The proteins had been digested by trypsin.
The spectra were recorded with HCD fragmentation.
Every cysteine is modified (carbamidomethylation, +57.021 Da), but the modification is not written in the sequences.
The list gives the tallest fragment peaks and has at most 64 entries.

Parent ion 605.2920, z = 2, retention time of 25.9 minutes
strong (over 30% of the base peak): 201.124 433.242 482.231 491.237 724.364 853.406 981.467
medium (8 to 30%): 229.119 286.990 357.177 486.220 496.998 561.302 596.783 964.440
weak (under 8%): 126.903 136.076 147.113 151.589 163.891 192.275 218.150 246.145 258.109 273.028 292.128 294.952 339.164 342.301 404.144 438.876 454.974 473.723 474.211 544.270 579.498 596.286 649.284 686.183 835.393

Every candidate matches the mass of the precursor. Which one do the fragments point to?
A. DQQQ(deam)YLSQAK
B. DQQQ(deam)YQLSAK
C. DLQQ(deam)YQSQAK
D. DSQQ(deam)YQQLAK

C. The b and y ions that match come to 3 for A, 2 for B, 12 for C and 2 for D.

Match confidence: almost certain, 99%
Fragment annotation: {"136.076": "immonium Y", "147.113": "y1", "201.124": "a2", "218.150": "y2", "229.119": "b2", "258.109": "QQ(deam) internal", "292.128": "YQ internal", "339.164": "b3-18", "357.177": "b3", "433.242": "y4", "482.231": "y8-18^2+", "486.220": "b4", "491.237": "y8^2+", "544.270": "y5-17", "561.302": "y5", "596.286": "p-18^2+", "596.783": "p-17^2+", "649.284": "b5", "724.364": "y6", "835.393": "y7-18", "853.406": "y7", "964.440": "y8-17", "981.467": "y8"}